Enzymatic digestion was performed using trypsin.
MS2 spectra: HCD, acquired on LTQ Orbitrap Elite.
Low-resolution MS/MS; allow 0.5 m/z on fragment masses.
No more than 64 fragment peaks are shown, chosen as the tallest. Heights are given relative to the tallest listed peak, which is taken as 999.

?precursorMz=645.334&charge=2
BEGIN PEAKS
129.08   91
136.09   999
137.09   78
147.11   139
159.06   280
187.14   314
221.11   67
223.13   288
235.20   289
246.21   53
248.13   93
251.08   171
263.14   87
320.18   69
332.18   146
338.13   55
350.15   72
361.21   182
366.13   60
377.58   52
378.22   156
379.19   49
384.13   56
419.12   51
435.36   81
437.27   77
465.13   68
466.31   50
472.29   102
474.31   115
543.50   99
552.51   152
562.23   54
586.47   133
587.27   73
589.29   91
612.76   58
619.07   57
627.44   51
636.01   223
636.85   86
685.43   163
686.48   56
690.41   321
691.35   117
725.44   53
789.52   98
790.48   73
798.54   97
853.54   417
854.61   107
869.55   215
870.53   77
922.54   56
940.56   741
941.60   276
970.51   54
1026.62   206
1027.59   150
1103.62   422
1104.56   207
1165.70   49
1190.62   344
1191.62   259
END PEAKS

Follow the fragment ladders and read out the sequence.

The precursor, m/z 645.334 with charge state 2+, has neutral mass 1288.653 Da.

y series, reading in from the C-terminus, initial value water plus a proton (19.018):
y1 147.11: +128.09 = K/Q
y2 248.13: +101.02 = T
y3 361.21: +113.08 = L/I
y4 474.31: +113.10 = L/I
y5 589.29: +114.98 = D
y6 690.41: +101.12 = T
y7 853.54: +163.13 = Y
y8 940.56: +87.02 = S
y9 1103.62: +163.06 = Y
y10 1190.62: +87.00 = S
Subtract the last y ion from the whole peptide (MH+): 99.04 = V

b series, read from the N-terminus, beginning at a proton (1.007):
b 187.14: +186.13 = a gap that may be W, or A + D, or E + G, or S + V (this step gives no order)
b 350.15: +163.01 = Y
b 437.27: +87.12 = S

Calculated mass 1288.655 Da; matched peptide VSYSYTDILTK. The masses do not tell L from I or K from Q, so that choice is not read from the ladders.

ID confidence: 99%
Peak labels:
  136.09 Imm-Y
  940.56 y8
  1103.62 y9
  853.54 y7
  1190.62 y10
  690.41 y6
  187.14 b2
  159.06 a2
  941.60 y8 iso1
  1191.62 y10 iso1
  1104.56 y9 iso1
  361.21 y3
  552.51 y9(2+)
  332.18 b3-H2O
  147.11 y1
  691.35 y6 iso1
  474.31 y4
  854.61 y7 iso1
  543.50 y9-H2O(2+)
  248.13 y2
  589.29 y5
  129.08 y1-H2O
  437.27 b4
  350.15 b3
  922.54 y8-H2O
  419.12 b4-H2O